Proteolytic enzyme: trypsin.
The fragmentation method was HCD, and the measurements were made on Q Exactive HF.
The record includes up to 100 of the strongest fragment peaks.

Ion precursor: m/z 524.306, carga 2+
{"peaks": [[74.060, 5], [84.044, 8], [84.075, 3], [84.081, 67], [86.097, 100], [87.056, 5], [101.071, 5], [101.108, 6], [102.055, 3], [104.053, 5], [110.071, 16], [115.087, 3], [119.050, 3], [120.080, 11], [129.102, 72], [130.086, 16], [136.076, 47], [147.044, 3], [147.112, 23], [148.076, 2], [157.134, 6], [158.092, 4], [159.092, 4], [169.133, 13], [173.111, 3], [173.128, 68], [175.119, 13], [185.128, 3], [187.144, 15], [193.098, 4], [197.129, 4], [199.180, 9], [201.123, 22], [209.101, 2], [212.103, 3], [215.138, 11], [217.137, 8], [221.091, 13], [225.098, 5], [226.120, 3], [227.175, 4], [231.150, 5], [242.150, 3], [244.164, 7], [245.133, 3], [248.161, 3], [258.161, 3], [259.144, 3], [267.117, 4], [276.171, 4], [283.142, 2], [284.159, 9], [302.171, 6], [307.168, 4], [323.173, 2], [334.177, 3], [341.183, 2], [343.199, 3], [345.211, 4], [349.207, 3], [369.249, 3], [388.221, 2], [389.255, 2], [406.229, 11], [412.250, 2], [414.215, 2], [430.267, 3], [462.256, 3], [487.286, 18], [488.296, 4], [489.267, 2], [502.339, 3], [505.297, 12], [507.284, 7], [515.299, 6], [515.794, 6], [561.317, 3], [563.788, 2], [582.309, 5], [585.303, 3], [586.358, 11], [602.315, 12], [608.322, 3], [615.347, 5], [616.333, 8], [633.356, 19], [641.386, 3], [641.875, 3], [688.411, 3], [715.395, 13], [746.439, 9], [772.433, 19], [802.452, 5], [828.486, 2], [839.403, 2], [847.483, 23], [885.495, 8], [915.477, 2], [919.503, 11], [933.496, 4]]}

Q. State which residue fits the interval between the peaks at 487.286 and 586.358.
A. Measured gap 99.072 versus residue mass 99.068: a match to valine (V).

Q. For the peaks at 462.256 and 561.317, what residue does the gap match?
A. Gap: 99.061 | Match: valine (V) | Residue mass: 99.068

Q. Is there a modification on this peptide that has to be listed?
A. No, none to report.

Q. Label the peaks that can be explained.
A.
147.112: y(1)
430.267: y(4)
487.286: y(5)
586.358: y(6)
772.433: y(7)
919.503: y(8)
276.171: b(2)
462.256: b(3)
561.317: b(4)
715.395: b(6)
129.102: y(1)-H2O
130.086: y(1)-NH3
412.250: y(4)-H2O
258.161: b(2)-H2O
259.144: b(2)-NH3
101.108: a(1)
515.299: precursor-H2O++
515.794: precursor-NH3++
84.081: imm(K-NH3)
120.080: imm(F)
159.092: imm(W)

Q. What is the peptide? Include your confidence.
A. KFWVGPSVK
Match probability: 90%
Another precursor seems to contribute: SLTLQVGTTK/2 at m/z 524.31, with b(2) 201.123, y(2) 248.161, b(3) 302.171, y(3) 349.207, y(4) 406.229, y(5) 505.297, y(6) 633.356, y(7) 746.439